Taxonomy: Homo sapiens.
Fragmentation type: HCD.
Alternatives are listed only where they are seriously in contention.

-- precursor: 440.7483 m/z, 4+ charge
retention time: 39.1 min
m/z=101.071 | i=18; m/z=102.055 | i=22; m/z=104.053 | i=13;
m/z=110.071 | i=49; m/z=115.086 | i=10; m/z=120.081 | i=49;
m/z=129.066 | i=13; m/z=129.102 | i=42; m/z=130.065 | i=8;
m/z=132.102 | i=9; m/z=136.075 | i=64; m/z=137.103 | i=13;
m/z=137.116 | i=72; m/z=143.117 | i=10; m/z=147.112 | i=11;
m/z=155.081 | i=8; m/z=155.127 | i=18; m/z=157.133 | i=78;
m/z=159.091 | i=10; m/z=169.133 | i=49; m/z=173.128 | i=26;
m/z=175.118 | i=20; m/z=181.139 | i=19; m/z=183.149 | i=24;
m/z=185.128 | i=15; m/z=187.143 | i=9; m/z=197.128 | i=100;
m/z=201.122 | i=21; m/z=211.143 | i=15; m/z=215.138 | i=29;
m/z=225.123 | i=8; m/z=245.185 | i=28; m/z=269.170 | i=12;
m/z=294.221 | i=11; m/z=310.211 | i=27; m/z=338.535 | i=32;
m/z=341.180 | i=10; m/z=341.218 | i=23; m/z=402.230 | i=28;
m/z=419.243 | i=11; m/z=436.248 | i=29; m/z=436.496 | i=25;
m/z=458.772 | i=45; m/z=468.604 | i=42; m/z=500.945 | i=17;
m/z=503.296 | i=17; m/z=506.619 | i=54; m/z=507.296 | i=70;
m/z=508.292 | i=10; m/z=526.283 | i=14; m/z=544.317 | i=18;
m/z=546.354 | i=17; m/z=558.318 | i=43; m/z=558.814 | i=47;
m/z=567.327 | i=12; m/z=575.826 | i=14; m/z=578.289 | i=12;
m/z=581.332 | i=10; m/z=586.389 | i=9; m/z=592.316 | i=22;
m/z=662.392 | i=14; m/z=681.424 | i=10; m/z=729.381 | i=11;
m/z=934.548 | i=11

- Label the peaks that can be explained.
  y8^2 at 507.296, y12^3 at 506.619, imm. H at 110.071, y7^2 at 458.772, y11^3 at 468.604, y8^3 at 338.535, a2 at 215.138, y6^2 at 402.230, prec-NH3^4 at 436.496, a1 at 102.055, b5-H2O at 592.316, y1 at 175.118, y13^3 at 544.317, y9^2 at 575.826, imm. M at 104.053, b6-H2O at 729.381, y3 at 419.243, b2-H2O at 225.123

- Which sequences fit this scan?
  EINPRHPLIRDMLR [99%]

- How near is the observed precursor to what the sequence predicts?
  Against the calculated m/z of 440.7492, the error is -2.0 ppm.

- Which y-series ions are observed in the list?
  y1, y3, y6, y7, y8, y9, y11, y12 and y13.

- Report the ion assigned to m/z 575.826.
  m/z 575.826 is identified as y9^2, representing the last 9 residues (HPLIRDMLR), charge 2+.